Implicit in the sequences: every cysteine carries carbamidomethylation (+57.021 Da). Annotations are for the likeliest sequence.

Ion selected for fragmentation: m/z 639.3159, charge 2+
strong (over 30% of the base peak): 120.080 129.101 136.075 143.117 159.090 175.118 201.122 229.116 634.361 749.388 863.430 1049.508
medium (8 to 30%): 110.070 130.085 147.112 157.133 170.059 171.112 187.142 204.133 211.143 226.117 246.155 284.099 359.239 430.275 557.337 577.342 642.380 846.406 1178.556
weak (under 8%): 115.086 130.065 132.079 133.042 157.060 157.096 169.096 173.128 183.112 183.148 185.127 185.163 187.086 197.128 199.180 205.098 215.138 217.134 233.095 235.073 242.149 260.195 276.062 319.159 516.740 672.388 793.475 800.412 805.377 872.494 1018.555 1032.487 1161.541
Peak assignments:
* 159.090 = immonium W
* 863.430 = y8
* 201.122 = a2
* 120.080 = immonium F
* 634.361 = y6
* 1049.508 = y9
* 749.388 = y7
* 229.116 = b2
* 175.118 = y1
* 430.275 = y4
* 246.155 = y2
* 359.239 = y3
* 846.406 = y8-NH3
* 157.133 = internal AL-CO
* 577.342 = y5
* 1178.556 = y10
* 205.098 = internal GF
* 516.740 = y9-NH3^2+
* 185.127 = internal AL
Putative IDs: {"VEWNDGFALAR": 0.99}
Mods: none
Chemical formula: C58H84N16O17
Matched intensity: 57%
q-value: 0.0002
Neutral mass: 1276.617 Da
Order not fixed by the main ion series: none

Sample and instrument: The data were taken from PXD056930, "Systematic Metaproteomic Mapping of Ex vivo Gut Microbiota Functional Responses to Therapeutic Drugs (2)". Proteins were digested with trypsin. The measurements used Orbitrap Exploris 480 as the mass spectrometer and HCD for fragmentation.